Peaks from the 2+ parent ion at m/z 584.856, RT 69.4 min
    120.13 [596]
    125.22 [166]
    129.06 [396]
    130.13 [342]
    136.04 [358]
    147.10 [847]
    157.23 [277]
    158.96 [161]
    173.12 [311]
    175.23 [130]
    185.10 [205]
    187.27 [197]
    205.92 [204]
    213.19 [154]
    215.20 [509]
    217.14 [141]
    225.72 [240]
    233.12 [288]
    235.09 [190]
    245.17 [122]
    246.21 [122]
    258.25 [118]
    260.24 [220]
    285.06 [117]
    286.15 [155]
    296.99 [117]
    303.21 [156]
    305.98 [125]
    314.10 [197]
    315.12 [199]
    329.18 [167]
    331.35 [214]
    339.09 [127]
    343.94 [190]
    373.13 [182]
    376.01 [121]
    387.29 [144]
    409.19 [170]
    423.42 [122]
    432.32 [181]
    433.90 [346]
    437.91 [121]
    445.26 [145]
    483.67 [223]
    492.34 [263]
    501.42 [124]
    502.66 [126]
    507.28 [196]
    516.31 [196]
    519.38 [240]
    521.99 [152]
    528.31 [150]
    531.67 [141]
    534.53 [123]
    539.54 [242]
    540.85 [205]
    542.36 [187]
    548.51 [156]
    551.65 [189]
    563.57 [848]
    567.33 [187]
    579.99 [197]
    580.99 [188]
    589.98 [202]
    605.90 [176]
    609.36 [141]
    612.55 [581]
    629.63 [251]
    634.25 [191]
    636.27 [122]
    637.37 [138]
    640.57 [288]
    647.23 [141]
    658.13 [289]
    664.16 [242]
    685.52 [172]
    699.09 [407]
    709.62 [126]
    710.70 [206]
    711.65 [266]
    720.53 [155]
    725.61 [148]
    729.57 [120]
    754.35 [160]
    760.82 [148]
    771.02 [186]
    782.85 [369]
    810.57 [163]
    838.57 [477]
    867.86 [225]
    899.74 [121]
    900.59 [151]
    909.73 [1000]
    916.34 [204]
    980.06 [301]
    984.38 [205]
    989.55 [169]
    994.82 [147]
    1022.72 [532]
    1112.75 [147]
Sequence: [Carbamyl]-LIIRPSDALK
Certainty: 75%
Fragment annotation: 909.73 b8 | 147.10 y1 | 1022.72 b9 | 838.57 b7 | 157.23 b1 | 539.54 b4 | 260.24 y2 | 331.35 y3 | 899.74 y8

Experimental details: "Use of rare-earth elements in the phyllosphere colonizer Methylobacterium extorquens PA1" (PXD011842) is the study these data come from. The sample derives from Methylorubrum extorquens PA1. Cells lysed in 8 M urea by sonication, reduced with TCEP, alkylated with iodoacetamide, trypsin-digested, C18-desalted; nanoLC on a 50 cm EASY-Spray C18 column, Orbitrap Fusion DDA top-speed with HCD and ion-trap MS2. Sample conditions: strain: PA1; material: bacterial cells. Digestion enzyme: trypsin. Instrument and fragmentation method: Orbitrap Fusion, HCD. Fragment tolerance: 0.5 m/z.